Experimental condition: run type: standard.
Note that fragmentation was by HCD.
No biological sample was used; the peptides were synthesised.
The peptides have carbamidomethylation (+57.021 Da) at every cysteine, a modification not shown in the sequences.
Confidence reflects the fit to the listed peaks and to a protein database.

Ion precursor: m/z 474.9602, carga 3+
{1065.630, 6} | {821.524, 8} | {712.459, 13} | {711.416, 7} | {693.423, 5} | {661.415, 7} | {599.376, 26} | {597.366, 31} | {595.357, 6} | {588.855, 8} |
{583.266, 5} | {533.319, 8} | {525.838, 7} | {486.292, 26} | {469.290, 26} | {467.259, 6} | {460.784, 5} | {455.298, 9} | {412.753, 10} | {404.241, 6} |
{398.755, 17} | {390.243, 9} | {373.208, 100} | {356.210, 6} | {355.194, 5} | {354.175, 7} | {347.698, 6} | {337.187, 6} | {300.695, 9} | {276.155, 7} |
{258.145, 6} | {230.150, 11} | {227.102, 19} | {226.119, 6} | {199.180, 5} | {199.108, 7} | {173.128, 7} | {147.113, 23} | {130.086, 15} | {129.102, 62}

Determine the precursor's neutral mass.
1421.859 Da, calculated as (m/z − 1.00728) × 3.

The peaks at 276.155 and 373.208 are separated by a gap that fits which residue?
They sit 97.053 apart, and that matches proline (P) (residue mass 97.053).

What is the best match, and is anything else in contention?
TKKPQQILLPEK
Confidence: very high, 99%

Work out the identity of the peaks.
129.102 → y1-H2O
130.086 → y1-NH3
147.113 → y1
199.108 → int PE-CO
226.119 → int PQ
227.102 → int PE
230.150 → b2
258.145 → y2-H2O
276.155 → y2
347.698 → b6-NH3^2
354.175 → int PQQ
355.194 → y3-H2O
356.210 → b6^2
373.208 → y3
404.241 → b7-NH3^2
412.753 → b7^2
455.298 → b4
460.784 → b8-NH3^2
467.259 → int PQQI
469.290 → b8^2
486.292 → y4
525.838 → b9^2
533.319 → y9^2
588.855 → y10-NH3^2
597.366 → y10^2
599.376 → y5
661.415 → y11^2
711.416 → b6
712.459 → y6
1065.630 → y9

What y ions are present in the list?
y1, y2, y3, y4, y5, y6, y9, y10 and y11.